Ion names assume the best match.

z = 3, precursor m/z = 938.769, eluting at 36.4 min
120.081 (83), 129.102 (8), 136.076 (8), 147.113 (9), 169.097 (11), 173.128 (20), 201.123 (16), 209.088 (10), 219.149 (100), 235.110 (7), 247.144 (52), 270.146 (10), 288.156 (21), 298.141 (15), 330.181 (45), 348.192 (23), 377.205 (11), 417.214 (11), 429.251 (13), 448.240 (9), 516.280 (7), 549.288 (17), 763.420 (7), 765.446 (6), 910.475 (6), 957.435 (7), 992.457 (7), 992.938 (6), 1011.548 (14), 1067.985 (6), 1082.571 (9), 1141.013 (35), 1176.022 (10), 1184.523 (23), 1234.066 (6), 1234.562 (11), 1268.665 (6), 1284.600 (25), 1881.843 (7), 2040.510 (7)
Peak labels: [(147.113, "y1+ +K"), (377.205, "y3+ +TE"), (448.240, "y4+ +A"), (549.288, "y5+ +T"), (763.420, "y7+ +TI"), (910.475, "y8+ +F"), (1011.548, "y9+ +T"), (1082.571, "y10+ +A"), (992.457, "y18++"), (1141.013, "y21++ +PAE"), (1184.523, "y22++ +S"), (1234.066, "y23++ +V"), (1284.600, "y24++ +T"), (247.144, "b2+ +FV"), (348.192, "b3+ +T"), (129.102, "y1-H2O+"), (1176.022, "y22-NH3++"), (330.181, "b3-H2O+"), (429.251, "b4-H2O+"), (516.280, "b5-H2O+"), (219.149, "a2+"), (169.097, "PA internal"), (173.128, "VT-CO internal"), (201.123, "VT internal"), (235.110, "AY internal"), (270.146, "TVS-H2O internal"), (288.156, "TVS internal"), (298.141, "PAE internal"), (120.081, "immonium F"), (136.076, "immonium Y"), (1234.562, "y23++ 13C")]
Call: FVTVSPAEAYTDEDGQATFTITATEK + a sodium ion in place of a proton (+21.982 Da) (site open)
Conf.: 90%
Competing matches: none in contention
Species: Candidatus Brocadia

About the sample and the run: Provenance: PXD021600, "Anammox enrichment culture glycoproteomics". Organisms in this study: Candidatus Kuenenia stuttgartensis and Candidatus Brocadia sapporoensis. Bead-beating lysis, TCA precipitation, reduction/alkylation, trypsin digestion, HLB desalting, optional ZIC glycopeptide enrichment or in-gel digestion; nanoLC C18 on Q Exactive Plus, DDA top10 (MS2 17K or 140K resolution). Enzyme: trypsin. Fragmentation technique: HCD.